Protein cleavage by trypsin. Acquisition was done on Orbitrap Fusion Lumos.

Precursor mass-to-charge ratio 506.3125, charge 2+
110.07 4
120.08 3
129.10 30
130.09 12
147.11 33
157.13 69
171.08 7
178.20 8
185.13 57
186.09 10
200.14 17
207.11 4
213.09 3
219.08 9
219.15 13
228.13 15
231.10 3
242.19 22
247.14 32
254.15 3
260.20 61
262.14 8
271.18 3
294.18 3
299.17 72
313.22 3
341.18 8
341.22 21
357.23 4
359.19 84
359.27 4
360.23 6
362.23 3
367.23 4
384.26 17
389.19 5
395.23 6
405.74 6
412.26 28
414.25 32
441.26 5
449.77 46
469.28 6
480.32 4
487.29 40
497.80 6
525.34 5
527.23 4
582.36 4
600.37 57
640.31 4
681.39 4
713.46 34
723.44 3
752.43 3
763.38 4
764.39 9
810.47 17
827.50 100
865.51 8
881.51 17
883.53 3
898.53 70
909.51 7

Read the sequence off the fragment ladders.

The precursor, m/z 506.3125 with charge state 2+, has neutral mass 1010.610 Da.

The y series goes from the C-terminus, and its starting value is water plus a proton (19.018):
y1 147.11: +128.09 = K
y2 262.14: +115.03 = D
y3 359.19: +97.05 = P
y4 487.29: +128.10 = K
y5 600.37: +113.08 = L/I
y6 713.46: +113.09 = L/I
y7 827.50: +114.04 = N
y8 898.53: +71.03 = A
From the final y ion to the whole peptide (MH+): 113.09 = L/I

The b series goes from the N-terminus, and its starting value is a proton (1.007):
b2 185.13: +184.12 = possibly A + L/I
b3 299.17: +114.04 = N
b4 412.26: +113.09 = L/I
b5 525.34: +113.08 = L/I
b? 865.51: +340.17 = a gap, left open
From the last b ion up to MH+ less water: 128.10 = K

The peptide in the match is IANLLKPDK, at 1010.612 Da by calculation. The masses do not tell L from I, so that choice is not read from the ladders.

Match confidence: firm, 99%
Marked peaks:
mz,ion
147.11,y1
262.14,y2
359.19,y3
487.29,y4
600.37,y5
713.46,y6
357.23,y6 2+
827.50,y7
414.25,y7 2+
898.53,y8
449.77,y8 2+
185.13,b2
299.17,b3
412.26,b4
525.34,b5
865.51,b8
129.10,y1-H2O
130.09,y1-NH3
341.18,y3-H2O
469.28,y4-H2O
582.36,y5-H2O
810.47,y7-NH3
405.74,y7-NH3 2+
881.51,y8-NH3
441.26,y8-NH3 2+
395.23,b4-NH3
367.23,b7-NH3 2+
157.13,a2
271.18,a3
384.26,a4
497.80,p-NH3 2+
186.09,internal-AN
200.14,internal-NL-CO
213.09,internal-PD
228.13,internal-NL
242.19,internal-LK
341.22,internal-NLL